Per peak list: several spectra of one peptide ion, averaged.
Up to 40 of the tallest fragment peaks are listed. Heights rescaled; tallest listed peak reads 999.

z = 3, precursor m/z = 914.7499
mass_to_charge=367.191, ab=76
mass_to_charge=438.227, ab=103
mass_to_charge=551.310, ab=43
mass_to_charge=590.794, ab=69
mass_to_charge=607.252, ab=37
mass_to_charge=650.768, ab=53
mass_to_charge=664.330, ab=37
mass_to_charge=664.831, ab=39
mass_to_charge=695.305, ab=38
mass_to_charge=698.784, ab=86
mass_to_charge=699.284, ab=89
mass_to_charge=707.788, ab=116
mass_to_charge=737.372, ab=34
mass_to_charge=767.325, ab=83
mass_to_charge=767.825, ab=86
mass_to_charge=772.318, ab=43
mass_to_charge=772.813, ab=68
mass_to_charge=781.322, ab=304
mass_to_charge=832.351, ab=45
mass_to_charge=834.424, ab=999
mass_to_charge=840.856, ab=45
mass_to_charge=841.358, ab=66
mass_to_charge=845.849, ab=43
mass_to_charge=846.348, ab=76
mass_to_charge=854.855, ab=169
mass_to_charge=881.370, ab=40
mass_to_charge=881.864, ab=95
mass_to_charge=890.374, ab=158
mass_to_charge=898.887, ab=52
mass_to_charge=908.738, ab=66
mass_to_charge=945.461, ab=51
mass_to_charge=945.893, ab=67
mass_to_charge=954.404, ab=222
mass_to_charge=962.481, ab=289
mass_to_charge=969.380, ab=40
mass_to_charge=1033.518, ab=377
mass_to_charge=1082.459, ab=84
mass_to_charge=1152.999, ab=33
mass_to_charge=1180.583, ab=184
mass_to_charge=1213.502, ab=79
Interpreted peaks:
m/z 367.19: y3+
m/z 438.23: y4+
m/z 551.31: y5+
m/z 737.37: y7+
m/z 834.42: y8+
m/z 962.48: y9+
m/z 1033.52: y10+
m/z 1180.58: y11+
m/z 590.79: y11++
m/z 664.33: y12++
m/z 969.38: b9+
m/z 1082.46: b10+
m/z 1213.50: b11+
m/z 607.25: b11++
m/z 650.77: b12++
m/z 1153.00: b21++
m/z 945.46: y9-NH3+
m/z 772.81: b14-H2O++
m/z 846.35: b15-H2O++
m/z 881.86: b16-H2O++
m/z 945.89: b17-H2O++
m/z 908.74: precursor-H2O+++
m/z 664.83: y12++ M+1
Candidate: GETVSNHDELMSN(+0.98)FFAQPDALAYGK
How sure: highly likely, 95%
Elemental formula: C120H176N30O42S
Theoretical neutral mass: 2741.2279 Da
Share of listed intensity explained: 64%
Cleavages seen: 13 of 24
Stretches of unproven order: G1-E9, D19-A20, Y23-K25

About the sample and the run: Species: Zea mays. Method used for fragmentation: CID.